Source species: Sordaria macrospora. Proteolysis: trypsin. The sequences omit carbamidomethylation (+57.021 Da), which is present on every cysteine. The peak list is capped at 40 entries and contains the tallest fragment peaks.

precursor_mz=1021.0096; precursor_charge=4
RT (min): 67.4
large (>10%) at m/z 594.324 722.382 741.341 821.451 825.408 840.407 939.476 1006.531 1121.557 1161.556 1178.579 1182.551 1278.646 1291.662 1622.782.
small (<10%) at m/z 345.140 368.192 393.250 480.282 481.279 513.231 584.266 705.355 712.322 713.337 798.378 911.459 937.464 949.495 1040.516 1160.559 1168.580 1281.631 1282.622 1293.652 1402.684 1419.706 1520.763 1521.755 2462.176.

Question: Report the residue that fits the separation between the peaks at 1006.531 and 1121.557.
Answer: The interval measures 115.026 and matches aspartate (D), residue mass 115.027.

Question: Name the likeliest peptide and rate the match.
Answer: SAGEPAAQIGDGQVQNVPAKEGEEVVTQIGDGQVQNSFVK (very strong, 99%)

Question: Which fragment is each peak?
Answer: 1178.579 y11, 1291.662 y12, 1006.531 y9, 1121.557 y10, 722.382 y6, 821.451 y7, 1622.782 b17, 825.408 b9, 594.324 y5, 1161.556 y11-NH3, 345.140 b4, 2462.176 b25, 584.266 b7, 480.282 y4, 712.322 b8, 368.192 int PAAQ, 705.355 y6-NH3, 1521.755 y14 iso1, 1402.684 y13-NH3, 1520.763 y14, 513.231 b6, 393.250 y3, 481.279 int PAAQI, 1160.559 y11-H2O

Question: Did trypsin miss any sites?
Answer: 1, on the C-terminal side of K20.

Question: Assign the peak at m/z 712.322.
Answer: m/z 712.322 is due to b8, that is, the first 8 residues (SAGEPAAQ), charge 1+.

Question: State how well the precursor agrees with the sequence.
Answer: The calculated m/z equals 1021.0082; accordingly, the error equals +1.4 ppm.

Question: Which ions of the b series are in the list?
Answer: b4, b6, b7, b8, b9, b17 and b25.